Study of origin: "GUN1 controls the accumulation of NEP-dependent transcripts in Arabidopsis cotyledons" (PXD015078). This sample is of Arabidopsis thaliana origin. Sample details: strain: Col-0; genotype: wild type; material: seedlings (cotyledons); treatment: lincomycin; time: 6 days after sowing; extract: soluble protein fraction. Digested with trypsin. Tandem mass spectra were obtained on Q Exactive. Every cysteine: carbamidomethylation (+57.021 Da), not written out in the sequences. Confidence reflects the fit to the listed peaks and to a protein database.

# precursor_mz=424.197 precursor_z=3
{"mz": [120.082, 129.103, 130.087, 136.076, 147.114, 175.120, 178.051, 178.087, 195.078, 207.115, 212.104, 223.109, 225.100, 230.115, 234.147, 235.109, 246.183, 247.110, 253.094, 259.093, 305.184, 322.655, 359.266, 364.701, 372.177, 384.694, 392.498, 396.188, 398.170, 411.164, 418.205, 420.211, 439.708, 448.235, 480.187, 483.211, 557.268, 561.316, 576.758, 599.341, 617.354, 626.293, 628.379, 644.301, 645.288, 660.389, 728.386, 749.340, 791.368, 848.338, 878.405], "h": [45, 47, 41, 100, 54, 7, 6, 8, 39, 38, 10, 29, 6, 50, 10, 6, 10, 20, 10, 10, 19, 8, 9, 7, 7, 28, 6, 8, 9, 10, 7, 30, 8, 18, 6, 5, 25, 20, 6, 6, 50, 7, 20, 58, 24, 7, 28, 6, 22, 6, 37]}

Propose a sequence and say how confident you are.
TQYSFSHDASK - very strong

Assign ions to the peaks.
Imm-Y 136.076
y6 644.301
y1 147.114
b2 230.115
y1-H2O 129.103
Imm-F 120.082
y1-NH3 130.087
int(SF-CO) 207.115
y8 878.405
y4 420.211
y5 557.268
y7 791.368
y3 305.184
b2-H2O 212.104
int(SHDA) 411.164
int(HD) 253.094
y2 234.147
int(YSF) 398.170
y7(2+) 396.188
y8(2+) 439.708
y6(2+) 322.655
y6-H2O 626.293
y10-NH3(2+) 576.758
int(SF) 235.109
int(SH) 225.100

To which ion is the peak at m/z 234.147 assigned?
Peak m/z 234.147 -> y2: the last 2 residues (SK), charge 1+.

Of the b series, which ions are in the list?
b2.

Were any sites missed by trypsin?
It has none.